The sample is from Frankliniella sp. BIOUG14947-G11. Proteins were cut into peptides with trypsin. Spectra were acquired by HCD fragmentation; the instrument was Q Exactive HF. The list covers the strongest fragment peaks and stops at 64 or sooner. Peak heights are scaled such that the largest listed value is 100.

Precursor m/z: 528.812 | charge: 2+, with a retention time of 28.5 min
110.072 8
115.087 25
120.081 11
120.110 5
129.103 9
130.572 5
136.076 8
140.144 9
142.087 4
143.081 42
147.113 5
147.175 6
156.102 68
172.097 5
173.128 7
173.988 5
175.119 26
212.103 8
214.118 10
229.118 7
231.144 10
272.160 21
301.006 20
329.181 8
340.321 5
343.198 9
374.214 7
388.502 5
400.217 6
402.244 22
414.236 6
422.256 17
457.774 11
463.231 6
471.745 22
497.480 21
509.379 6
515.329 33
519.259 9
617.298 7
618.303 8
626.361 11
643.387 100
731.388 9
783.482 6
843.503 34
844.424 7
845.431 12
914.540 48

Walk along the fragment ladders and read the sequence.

With a charge of 2+, the precursor at m/z 528.812 amounts to 1055.609 Da as a neutral molecule.

y ladder as read from the C-terminus, with water plus a proton (19.018) as the base:
y1 175.119: +156.101 = R
y3 402.244: +227.125 = possibly A + R, or L/I + N, or Q + V
y4 515.329: +113.085 = L/I
y5 643.387: +128.058 = Q
y(n) 843.503: +200.116 = possibly L/I + S, or T + V
y(n) 914.540: +71.037 = A
Delta mass, final y ion to intact peptide (MH+): 142.08 = possibly A + A

b series | from N-terminus | start H+ (1.007):
b2 143.081: +142.074 = possibly A + A
b3 214.118: +71.037 = A
b(n) 414.236: +200.118 = possibly L/I + S, or T + V

Sequence with mass gaps: <142.074>A<200.118>QL<227.125>R. L stands for leucine or isoleucine, which have the same mass.

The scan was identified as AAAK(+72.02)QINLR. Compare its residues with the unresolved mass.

- AA: calculated 142.074, observed 142.074
- K(+72.02): calculated 200.116, observed 200.118
- NL: calculated 227.127, observed 227.125
Whole peptide: calculated 1055.609 Da, measured 1055.609.

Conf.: probable
Fragment annotation:
m/z 115.087: a2
m/z 143.081: b2
m/z 175.119: y1
m/z 214.118: b3
m/z 272.160: int(AK(+72.02))
m/z 329.181: int(K(+72.02)Q)
m/z 343.198: int(AAK(+72.02))
m/z 400.217: int(AK(+72.02)Q)
m/z 402.244: y3
m/z 414.236: b4
m/z 422.256: y6(2+)
m/z 457.774: y7(2+)
m/z 515.329: y4
m/z 626.361: y5-NH3
m/z 643.387: y5
m/z 843.503: y6
m/z 914.540: y7